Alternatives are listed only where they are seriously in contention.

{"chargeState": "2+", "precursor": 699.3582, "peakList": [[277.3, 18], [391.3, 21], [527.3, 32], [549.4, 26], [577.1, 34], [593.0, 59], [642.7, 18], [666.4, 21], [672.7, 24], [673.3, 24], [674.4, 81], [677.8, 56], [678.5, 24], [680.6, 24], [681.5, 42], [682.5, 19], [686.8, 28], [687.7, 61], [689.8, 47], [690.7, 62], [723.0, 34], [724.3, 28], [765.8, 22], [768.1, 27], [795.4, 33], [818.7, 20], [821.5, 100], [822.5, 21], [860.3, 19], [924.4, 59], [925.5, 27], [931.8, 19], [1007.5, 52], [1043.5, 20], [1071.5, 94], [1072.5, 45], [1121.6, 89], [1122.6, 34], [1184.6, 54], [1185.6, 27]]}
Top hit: IYNWFGEVIEK
Confidence: high, 99%
Next best: none
Modified residues: none
Chemical formula: C68H96N14O18
Mass error: -0.6 ppm
Explained intensity: 36%
Bond coverage: 5 of 10
Labelled peaks: b2 = 277.3; b3 = 391.3; a4 = 549.4; b4 = 577.1; y10^2+ = 642.7; y6 = 674.4; precursor-18^2+ = 690.7; b5 = 724.3; y7 = 821.5; y7 iso1 = 822.5; y8 = 1007.5; y9 = 1121.6

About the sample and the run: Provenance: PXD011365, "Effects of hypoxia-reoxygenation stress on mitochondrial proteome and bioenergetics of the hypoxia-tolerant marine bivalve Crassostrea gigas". The sample comes from Magallana gigas. Conditions of this sample: material: gill mitochondria; extract: phosphoprotein-enriched mitochondrial proteins. The protease here was trypsin. Fragment m/z values are accurate only to about 0.5.